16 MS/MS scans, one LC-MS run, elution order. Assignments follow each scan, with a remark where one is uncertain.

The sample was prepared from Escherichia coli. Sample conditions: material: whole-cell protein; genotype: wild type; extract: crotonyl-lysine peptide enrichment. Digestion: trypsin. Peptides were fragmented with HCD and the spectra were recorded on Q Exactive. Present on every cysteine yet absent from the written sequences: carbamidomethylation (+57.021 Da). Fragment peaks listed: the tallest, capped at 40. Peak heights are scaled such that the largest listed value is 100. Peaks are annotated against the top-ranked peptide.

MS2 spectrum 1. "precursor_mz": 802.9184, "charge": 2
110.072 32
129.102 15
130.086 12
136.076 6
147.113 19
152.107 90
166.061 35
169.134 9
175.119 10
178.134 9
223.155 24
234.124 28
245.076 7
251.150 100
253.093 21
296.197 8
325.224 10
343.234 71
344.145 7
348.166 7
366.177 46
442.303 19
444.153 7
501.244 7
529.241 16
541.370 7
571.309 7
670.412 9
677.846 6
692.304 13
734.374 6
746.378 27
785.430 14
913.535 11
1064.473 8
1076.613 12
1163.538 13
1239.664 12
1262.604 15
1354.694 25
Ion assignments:
* 110.072 = immonium H
* 129.102 = y1-H2O
* 130.086 = y1-NH3
* 136.076 = immonium Y
* 147.113 = y1
* 223.155 = a2
* 245.076 = int DE
* 251.150 = b2
* 253.093 = int HD
* 296.197 = int VK(+68.03)
* 325.224 = y2-H2O
* 343.234 = y2
* 344.145 = int DEV
* 348.166 = b3-H2O
* 366.177 = b3
* 442.303 = y3
* 501.244 = a4
* 529.241 = b4
* 541.370 = y4
* 670.412 = y5
* 677.846 = y10++
* 692.304 = b5
* 746.378 = y11++
* 913.535 = y7
* 1064.473 = b8
* 1163.538 = b9
* 1239.664 = y9
* 1262.604 = b10
* 1354.694 = y10
Peptide call: LHDYYKDEVVK(+68.03)K
Posterior probability: 99%
PTMs: crotonylation on K11
Organism: Escherichia coli

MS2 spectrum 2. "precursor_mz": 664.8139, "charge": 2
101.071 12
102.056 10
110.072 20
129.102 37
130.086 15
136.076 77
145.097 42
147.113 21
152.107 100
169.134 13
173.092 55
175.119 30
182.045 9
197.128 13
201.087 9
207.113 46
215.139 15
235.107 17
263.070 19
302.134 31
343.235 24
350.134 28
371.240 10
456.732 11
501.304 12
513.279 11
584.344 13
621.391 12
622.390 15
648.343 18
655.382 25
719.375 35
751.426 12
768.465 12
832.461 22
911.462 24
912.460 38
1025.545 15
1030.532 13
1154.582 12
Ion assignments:
* 129.102 = y1-H2O
* 130.086 = y1-NH3
* 136.076 = immonium Y
* 147.113 = y1
* 207.113 = a2
* 235.107 = b2
* 343.235 = y2
* 350.134 = b3
* 501.304 = y4
* 584.344 = y5-CH4SO
* 648.343 = y5
* 655.382 = y6-CH4SO
* 719.375 = y6
* 768.465 = y7-CH4SO
* 832.461 = y7
Peptide call: YADM(+15.99)LAM(+15.99)SAK(+68.03)K
Posterior probability: 99%
PTMs: oxidation on M4, oxidation on M7 and crotonylation on K10
Organism: Escherichia coli

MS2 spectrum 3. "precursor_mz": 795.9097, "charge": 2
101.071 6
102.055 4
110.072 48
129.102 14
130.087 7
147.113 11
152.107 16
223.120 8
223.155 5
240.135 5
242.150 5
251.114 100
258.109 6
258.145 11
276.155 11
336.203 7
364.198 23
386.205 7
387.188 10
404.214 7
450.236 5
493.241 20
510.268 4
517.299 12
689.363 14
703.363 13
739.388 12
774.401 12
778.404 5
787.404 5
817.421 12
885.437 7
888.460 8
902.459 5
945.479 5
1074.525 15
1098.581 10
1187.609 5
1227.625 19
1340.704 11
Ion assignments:
* 101.071 = immonium Q
* 102.055 = immonium E
* 110.072 = immonium H
* 129.102 = y1-H2O
* 130.087 = y1-NH3
* 147.113 = y1
* 223.120 = a2
* 242.150 = int LQ
* 251.114 = b2
* 258.109 = int QE
* 258.145 = y2-H2O
* 276.155 = y2
* 336.203 = a3
* 364.198 = b3
* 386.205 = y3-H2O
* 387.188 = y3-NH3
* 404.214 = y3
* 493.241 = b4
* 517.299 = y4
* 689.363 = b5
* 703.363 = y6
* 739.388 = y12++
* 774.401 = y7
* 787.404 = prec-NH3++
* 817.421 = b6
* 885.437 = y8-NH3
* 888.460 = b7
* 902.459 = y8
* 945.479 = b8
* 1074.525 = b9
* 1098.581 = y9
* 1187.609 = b10
* 1227.625 = y10
* 1340.704 = y11
Peptide call: (+42.01)-AHIEK(+68.03)QAGELQEK
Posterior probability: 99%
PTMs: acetylation on the N-terminus and crotonylation on K5
Organism: Escherichia coli

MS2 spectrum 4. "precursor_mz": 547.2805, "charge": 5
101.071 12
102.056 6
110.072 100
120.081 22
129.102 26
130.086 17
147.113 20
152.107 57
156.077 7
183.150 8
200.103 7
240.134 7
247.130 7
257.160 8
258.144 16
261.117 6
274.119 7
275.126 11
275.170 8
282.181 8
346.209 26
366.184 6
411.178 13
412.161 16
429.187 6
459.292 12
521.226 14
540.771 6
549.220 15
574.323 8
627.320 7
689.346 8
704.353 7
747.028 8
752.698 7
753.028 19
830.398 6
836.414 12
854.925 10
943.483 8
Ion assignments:
* 101.071 = a1
* 110.072 = immonium H
* 120.081 = immonium F
* 129.102 = y1-H2O
* 130.086 = y1-NH3
* 147.113 = y1
* 200.103 = int AQ
* 247.130 = int HH-CO
* 257.160 = y2-H2O
* 258.144 = y2-NH3
* 274.119 = b2-H2O
* 275.126 = int HH
* 275.170 = y2
* 282.181 = int PLA
* 346.209 = y3
* 411.178 = b3-H2O
* 412.161 = b3-NH3
* 429.187 = b3
* 459.292 = y4
* 540.771 = b9-NH3++
* 549.220 = b4-NH3
* 574.323 = y5
* 689.346 = y6
* 704.353 = y11++
* 830.398 = b7-NH3
* 836.414 = y7
* 943.483 = y15++
Peptide call: QYHHPLAIHLDHHTK(+68.03)FDDIAQK
Posterior probability: 90%
PTMs: crotonylation on K15
Organism: Escherichia coli

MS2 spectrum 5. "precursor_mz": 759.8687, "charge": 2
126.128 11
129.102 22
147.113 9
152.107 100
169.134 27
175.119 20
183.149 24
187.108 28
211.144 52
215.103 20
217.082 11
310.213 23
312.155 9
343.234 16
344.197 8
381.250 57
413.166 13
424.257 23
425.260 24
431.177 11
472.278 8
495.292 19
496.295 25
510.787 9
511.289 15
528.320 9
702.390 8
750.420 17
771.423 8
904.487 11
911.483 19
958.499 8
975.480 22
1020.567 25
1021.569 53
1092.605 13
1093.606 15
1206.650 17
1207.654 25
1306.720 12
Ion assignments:
* 129.102 = y1-H2O
* 147.113 = y1
* 187.108 = a2
* 215.103 = b2
* 343.234 = y2
* 413.166 = b4-H2O
* 431.177 = b4
* 472.278 = y3
* 771.423 = y6
* 911.483 = y8-CH4SO
* 975.480 = y8
Peptide call: DVDTLGM(+15.99)ADIEK(+68.03)K
Posterior probability: 99%
PTMs: oxidation on M7 and crotonylation on K12
Organism: Escherichia coli

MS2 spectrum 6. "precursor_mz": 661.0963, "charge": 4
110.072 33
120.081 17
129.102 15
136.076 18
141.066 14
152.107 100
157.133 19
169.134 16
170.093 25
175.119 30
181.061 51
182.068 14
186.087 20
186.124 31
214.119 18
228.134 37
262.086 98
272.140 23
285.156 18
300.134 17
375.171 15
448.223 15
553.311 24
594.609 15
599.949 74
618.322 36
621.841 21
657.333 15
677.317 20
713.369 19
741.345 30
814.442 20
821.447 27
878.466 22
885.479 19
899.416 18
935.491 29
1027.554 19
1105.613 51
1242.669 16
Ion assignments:
* 110.072 = immonium H
* 175.119 = y1
* 262.086 = b2
* 285.156 = int NVA
* 375.171 = b3
* 553.311 = y10++
* 621.841 = y11++
* 713.369 = y7
* 821.447 = y15++
* 878.466 = y16++
* 935.491 = y17++
* 1027.554 = y19++
* 1105.613 = y10
* 1242.669 = y11
Peptide call: NM(+15.99)INVALNNGTLQHPVK(+68.03)GVHTGSR
Posterior probability: 90%
PTMs: oxidation on M2 and crotonylation on K17
Organism: Escherichia coli

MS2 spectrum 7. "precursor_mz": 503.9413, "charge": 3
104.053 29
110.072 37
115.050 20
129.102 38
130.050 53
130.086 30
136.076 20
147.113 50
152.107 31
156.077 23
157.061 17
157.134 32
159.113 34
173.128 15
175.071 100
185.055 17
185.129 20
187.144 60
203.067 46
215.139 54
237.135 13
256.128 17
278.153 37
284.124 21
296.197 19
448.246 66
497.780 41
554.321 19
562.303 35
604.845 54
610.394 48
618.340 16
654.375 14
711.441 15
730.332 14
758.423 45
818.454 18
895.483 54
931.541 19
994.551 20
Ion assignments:
* 104.053 = immonium M
* 110.072 = immonium H
* 129.102 = y1-H2O
* 130.086 = y1-NH3
* 147.113 = y1
* 175.071 = a2
* 185.055 = b2-H2O
* 187.144 = int TL-CO
* 203.067 = b2
* 215.139 = int TL
* 237.135 = int VH
* 278.153 = y2
* 284.124 = b3-H2O
* 448.246 = y7++
* 497.780 = y8++
* 554.321 = y9++
* 562.303 = y5
* 604.845 = y10++
* 654.375 = y11++
* 758.423 = y6
* 895.483 = y7
* 994.551 = y8
Peptide call: DSVTLVHK(+68.03)GNIMK
Posterior probability: 99%
PTMs: crotonylation on K8
Organism: Escherichia coli

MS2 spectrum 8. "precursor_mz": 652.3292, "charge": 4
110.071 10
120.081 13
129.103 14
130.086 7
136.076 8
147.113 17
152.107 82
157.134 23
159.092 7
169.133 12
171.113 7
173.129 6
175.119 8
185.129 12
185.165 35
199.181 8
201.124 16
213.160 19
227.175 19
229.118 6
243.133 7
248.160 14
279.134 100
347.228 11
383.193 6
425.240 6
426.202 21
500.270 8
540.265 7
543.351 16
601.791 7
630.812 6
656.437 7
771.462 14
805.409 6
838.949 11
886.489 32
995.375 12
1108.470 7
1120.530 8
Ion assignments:
* 110.071 = immonium H
* 129.103 = y1-H2O
* 130.086 = y1-NH3
* 147.113 = y1
* 185.165 = a2
* 213.160 = b2
* 248.160 = y2
* 347.228 = y3
* 425.240 = int DLK(+68.03)
* 500.270 = b5
* 540.265 = int DDLK(+68.03)
* 543.351 = y4
* 656.437 = y5
* 771.462 = y6
* 886.489 = y7
Peptide call: VLESAIANAEHNDGADIDDLK(+68.03)VTK
Posterior probability: 90%
PTMs: crotonylation on K21
Organism: Escherichia coli

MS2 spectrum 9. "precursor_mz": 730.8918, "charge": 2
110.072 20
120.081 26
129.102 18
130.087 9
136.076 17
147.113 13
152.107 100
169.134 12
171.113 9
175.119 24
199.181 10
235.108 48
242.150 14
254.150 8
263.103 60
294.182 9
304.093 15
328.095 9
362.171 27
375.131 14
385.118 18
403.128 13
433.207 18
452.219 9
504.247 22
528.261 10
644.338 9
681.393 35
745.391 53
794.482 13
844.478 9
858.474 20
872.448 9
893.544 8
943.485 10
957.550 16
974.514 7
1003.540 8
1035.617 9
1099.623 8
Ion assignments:
* 120.081 = immonium F
* 129.102 = y1-H2O
* 130.087 = y1-NH3
* 147.113 = y1
* 171.113 = int VA
* 235.108 = a2
* 242.150 = int VAA
* 254.150 = int K(+68.03)G
* 263.103 = b2
* 294.182 = int PK(+68.03)
* 362.171 = b3
* 433.207 = b4
* 452.219 = y4
* 504.247 = b5
* 681.393 = y6-CH4SO
* 745.391 = y6
* 794.482 = y7-CH4SO
* 858.474 = y7
* 893.544 = y8-CH4SO
* 957.550 = y8
* 1035.617 = y10-CH4SO
* 1099.623 = y10
Peptide call: DFVAAVLPK(+68.03)GTM(+15.99)K
Posterior probability: 99%
PTMs: crotonylation on K9 and oxidation on M12
Organism: Escherichia coli

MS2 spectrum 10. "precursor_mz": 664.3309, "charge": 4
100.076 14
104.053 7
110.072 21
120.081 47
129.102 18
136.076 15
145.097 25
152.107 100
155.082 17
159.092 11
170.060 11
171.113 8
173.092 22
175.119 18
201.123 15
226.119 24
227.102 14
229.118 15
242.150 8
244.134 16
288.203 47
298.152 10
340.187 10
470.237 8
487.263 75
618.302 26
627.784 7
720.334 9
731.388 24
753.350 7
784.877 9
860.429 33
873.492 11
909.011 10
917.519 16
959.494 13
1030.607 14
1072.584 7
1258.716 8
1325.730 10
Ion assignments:
* 104.053 = immonium M
* 110.072 = immonium H
* 120.081 = immonium F
* 159.092 = immonium W
* 175.119 = y1
* 288.203 = y2
* 298.152 = b2-NH3
* 340.187 = int PEI
* 627.784 = y11-NH3++
* 720.334 = y6
* 784.877 = y13++
* 959.494 = b16-NH3++
Peptide call: WKPEILDGFTK(+68.03)QGTHQAMDDIR
Posterior probability: 55%

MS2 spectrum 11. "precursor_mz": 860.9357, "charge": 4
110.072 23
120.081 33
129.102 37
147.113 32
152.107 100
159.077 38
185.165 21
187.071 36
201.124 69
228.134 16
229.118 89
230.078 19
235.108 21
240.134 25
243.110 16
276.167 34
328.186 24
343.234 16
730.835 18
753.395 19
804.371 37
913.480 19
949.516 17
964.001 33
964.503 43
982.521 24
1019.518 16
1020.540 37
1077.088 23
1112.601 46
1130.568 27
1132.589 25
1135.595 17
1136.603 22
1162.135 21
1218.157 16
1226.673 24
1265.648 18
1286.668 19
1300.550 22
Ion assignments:
* 110.072 = immonium H
* 120.081 = immonium F
* 129.102 = y1-H2O
* 147.113 = y1
* 159.077 = a2
* 187.071 = b2
* 343.234 = y2
* 913.480 = y15++
* 964.001 = y16++
* 964.503 = y7
* 1020.540 = y17++
* 1077.088 = y18++
* 1112.601 = y19++
* 1162.135 = y20++
Peptide call: DANDTGSTEVQVALLTAQINHLQGHFAEHK(+68.03)K
Posterior probability: 90%
PTMs: crotonylation on K30
Organism: Escherichia coli

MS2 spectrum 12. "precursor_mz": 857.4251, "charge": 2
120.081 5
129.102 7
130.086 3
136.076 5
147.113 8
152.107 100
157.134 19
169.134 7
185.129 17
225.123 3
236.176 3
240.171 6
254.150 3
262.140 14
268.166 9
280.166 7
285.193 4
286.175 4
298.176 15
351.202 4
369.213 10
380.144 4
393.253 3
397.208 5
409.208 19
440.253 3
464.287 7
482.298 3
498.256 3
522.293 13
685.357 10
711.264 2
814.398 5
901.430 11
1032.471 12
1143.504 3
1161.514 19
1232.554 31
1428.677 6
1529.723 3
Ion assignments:
* 120.081 = immonium F
* 129.102 = y1-H2O
* 130.086 = y1-NH3
* 136.076 = immonium Y
* 147.113 = y1
* 157.134 = a2
* 185.129 = b2
* 262.140 = y2
* 268.166 = b3-H2O
* 280.166 = int TK(+68.03)-H2O
* 286.175 = b3
* 298.176 = int TK(+68.03)
* 351.202 = int TK(+68.03)A-H2O
* 369.213 = int TK(+68.03)A
* 380.144 = int SEY
* 397.208 = int K(+68.03)AE
* 409.208 = y3
* 464.287 = b4-H2O
* 482.298 = b4
* 498.256 = int TK(+68.03)AE
* 522.293 = y4
* 685.357 = y5
* 814.398 = y6
* 901.430 = y7
* 1032.471 = y8
* 1143.504 = y9-H2O
* 1161.514 = y9
* 1232.554 = y10
* 1428.677 = y11
* 1529.723 = y12
Peptide call: ALTK(+68.03)AEMSEYLFDK
Posterior probability: 99%
PTMs: crotonylation on K4
Organism: Escherichia coli

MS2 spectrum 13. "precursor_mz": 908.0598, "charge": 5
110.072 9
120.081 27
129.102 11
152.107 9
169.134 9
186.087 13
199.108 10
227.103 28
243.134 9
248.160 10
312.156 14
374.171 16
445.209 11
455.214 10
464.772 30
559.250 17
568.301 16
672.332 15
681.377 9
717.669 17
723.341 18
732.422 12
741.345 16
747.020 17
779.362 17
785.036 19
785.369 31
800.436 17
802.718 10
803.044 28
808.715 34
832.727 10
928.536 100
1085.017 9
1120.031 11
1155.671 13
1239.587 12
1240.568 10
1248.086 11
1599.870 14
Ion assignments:
* 110.072 = immonium H
* 120.081 = immonium F
* 129.102 = y1-H2O
* 186.087 = int NA
* 199.108 = int PE-CO
* 227.103 = int PE
* 243.134 = int EI
* 248.160 = y2
* 374.171 = int PEF
* 445.209 = int PEFA
* 455.214 = int PVEE
* 464.772 = y8++
* 559.250 = int PEFAN
* 568.301 = int PVEEL
* 672.332 = int PEFANL
* 723.341 = b17+++
* 732.422 = y6
* 747.020 = b18+++
* 785.036 = b19+++
* 785.369 = b19+++ M+1
* 800.436 = y14++
* 808.715 = b20+++
* 928.536 = y8
* 1120.031 = b18++
* 1155.671 = y10
* 1239.587 = b21-NH3++
* 1248.086 = b21++
* 1599.870 = y14
Peptide call: QTMEIHHTK(+68.03)HHQTYVNNANAALESLPEFANLPVEELITK
Posterior probability: 90%
PTMs: crotonylation on K9
Organism: Escherichia coli

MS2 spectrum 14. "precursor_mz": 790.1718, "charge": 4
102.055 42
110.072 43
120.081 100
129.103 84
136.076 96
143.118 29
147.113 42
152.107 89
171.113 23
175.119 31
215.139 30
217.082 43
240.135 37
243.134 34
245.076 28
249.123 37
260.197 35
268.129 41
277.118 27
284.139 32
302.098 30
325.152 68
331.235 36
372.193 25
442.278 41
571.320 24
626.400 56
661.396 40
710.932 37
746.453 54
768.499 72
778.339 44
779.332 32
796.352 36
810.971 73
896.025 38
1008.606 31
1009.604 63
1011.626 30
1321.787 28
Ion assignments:
* 102.055 = a1
* 120.081 = immonium F
* 129.103 = y1-H2O
* 136.076 = immonium Y
* 143.118 = int GL-CO
* 147.113 = y1
* 171.113 = int GL
* 215.139 = int LT
* 217.082 = int TD
* 243.134 = int LE
* 245.076 = int DE
* 249.123 = a2
* 260.197 = y2
* 277.118 = b2
* 302.098 = int DEG
* 331.235 = y3
* 372.193 = b3-H2O
* 661.396 = y12++
* 710.932 = y13++
* 746.453 = y14++
* 768.499 = y8
* 778.339 = b6-H2O
* 779.332 = b6-NH3
* 796.352 = b6
* 810.971 = y15++
* 896.025 = y17++
* 1011.626 = y10
* 1321.787 = y12
Peptide call: EFLENYLLTDEGLEAVNK(+68.03)DKPLGAVALK
Posterior probability: 85%
PTMs: crotonylation on K18
Organism: Escherichia coli

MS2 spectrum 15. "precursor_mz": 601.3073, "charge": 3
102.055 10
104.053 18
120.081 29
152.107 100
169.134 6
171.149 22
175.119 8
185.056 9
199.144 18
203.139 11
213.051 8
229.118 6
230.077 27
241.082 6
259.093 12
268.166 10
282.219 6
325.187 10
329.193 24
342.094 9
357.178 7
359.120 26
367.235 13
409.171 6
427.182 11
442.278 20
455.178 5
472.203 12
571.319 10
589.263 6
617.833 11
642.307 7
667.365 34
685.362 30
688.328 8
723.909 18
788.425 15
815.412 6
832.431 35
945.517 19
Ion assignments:
* 102.055 = immonium E
* 104.053 = immonium M
* 171.149 = a2
* 199.144 = b2
* 203.139 = y2
* 642.307 = y11-NH3++
* 688.328 = b7
Peptide call: VVMTADAVK(+68.03)QVEEMLA
Posterior probability: 60%

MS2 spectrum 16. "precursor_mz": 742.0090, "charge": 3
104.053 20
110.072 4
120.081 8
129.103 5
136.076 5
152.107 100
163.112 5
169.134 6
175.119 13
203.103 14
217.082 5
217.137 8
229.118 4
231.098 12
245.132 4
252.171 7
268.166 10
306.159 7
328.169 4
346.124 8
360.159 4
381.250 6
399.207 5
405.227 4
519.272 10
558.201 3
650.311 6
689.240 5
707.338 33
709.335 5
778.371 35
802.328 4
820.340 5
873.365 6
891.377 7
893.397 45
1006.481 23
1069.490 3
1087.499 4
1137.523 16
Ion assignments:
* 104.053 = immonium M
* 175.119 = y1
* 203.103 = a2
* 217.082 = int ES
* 217.137 = int ML-CO
* 229.118 = int LD
* 231.098 = b2
* 245.132 = int ML
* 268.166 = int AK(+68.03)
* 306.159 = y2
* 328.169 = int K(+68.03)M
* 346.124 = int ESE
* 360.159 = int MLD
* 381.250 = int LAK(+68.03)
* 399.207 = int AK(+68.03)M
* 405.227 = y3
* 519.272 = y4
* 558.201 = b5-H2O
* 650.311 = y5
* 689.240 = b6-H2O
* 707.338 = y6
* 778.371 = y7
* 802.328 = b7-H2O
* 820.340 = b7
* 873.365 = b8-H2O
* 891.377 = b8
* 893.397 = y8
* 1006.481 = y9
* 1069.490 = b9-H2O
* 1087.499 = b9
* 1137.523 = y10
Peptide call: TESEEMLAK(+68.03)MLDAGMNVMR
Posterior probability: 99%
PTMs: crotonylation on K9
Organism: Escherichia coli